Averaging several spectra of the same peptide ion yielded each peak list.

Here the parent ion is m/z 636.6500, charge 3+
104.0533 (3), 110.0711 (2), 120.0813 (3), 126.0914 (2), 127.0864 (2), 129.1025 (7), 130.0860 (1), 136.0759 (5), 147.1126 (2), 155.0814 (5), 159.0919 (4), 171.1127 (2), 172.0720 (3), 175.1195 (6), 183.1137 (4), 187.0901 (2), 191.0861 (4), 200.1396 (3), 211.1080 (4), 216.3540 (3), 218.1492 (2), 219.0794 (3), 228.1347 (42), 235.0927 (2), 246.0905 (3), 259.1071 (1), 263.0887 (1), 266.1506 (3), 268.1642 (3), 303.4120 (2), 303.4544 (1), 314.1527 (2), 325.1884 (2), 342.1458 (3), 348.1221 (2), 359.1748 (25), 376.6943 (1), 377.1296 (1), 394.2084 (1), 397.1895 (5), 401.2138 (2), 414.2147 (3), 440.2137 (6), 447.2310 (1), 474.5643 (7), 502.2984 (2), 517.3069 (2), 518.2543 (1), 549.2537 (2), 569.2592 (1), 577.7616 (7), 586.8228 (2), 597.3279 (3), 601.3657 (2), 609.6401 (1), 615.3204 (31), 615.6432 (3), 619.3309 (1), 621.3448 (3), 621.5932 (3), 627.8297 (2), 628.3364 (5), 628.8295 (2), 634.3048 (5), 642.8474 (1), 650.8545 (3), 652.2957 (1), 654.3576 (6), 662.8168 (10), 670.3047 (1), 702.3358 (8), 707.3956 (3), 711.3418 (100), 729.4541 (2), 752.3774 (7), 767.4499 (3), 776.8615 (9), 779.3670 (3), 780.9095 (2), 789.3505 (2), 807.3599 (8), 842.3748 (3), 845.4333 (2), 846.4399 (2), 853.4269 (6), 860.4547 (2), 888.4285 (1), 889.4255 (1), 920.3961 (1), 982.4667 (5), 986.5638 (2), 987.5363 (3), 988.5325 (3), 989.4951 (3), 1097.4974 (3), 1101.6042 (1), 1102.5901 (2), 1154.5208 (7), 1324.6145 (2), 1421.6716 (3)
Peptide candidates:
  M(ox)AEM(ox)IQADWAKVGVQAK	good
Modified residues: oxidation on M1 and oxidation on M4
Monoisotopic mass: 1906.9281 Da
Bonds covered: 11 of 16
Residues whose order the peaks leave open: M1-A2, D8-A10, G13-Q15
Identified fragments:
147.1126: y1
218.1492: y2
502.2984: y5
601.3657: y6
729.4541: y7
1101.6042: y10
586.8228: y11²⁺
650.8545: y12²⁺
707.3956: y13²⁺
780.9095: y14²⁺
845.4333: y15²⁺
219.0794: b2
348.1221: b3
129.1025: y1-H2O
130.0860: y1-NH3
200.1396: y2-H2O
155.0814: b2-CH4SO
191.0861: a2
615.3204: precursor-CH4SO³⁺
104.0533: immonium M
159.0919: immonium W

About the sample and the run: Taxonomy: Escherichia coli. The peptide ions were fragmented by HCD.